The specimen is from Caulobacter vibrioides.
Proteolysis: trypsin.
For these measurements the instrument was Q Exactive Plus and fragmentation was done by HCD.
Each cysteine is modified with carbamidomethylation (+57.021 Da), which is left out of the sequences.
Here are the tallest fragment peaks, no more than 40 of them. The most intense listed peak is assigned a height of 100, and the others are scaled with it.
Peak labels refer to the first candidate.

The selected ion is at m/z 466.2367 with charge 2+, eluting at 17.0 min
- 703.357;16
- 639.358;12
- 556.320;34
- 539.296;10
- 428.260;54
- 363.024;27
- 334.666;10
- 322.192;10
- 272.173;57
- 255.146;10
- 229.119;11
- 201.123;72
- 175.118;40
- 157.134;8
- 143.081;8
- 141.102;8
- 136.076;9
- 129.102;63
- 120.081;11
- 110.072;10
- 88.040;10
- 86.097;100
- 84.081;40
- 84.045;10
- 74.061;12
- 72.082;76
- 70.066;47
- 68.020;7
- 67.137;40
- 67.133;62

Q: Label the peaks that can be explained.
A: 70.066 [imm P], 72.082 [imm V], 84.045 [imm Q-NH3], 86.097 [imm L/I], 88.040 [a1], 175.118 [y1], 201.123 [a2], 229.119 [b2], 255.146 [y2-NH3], 272.173 [y2], 428.260 [y4], 539.296 [y5-NH3], 556.320 [y5], 639.358 [y6-CH4SO], 703.357 [y6]

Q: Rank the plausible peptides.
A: {"DLM(+15.99)QGVPR": "99%"}

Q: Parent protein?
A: Cell shape-determining protein MreB (mreB, A0A0H3C7V4), residues 239 to 246.

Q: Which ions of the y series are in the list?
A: y1, y2, y4, y5 and y6.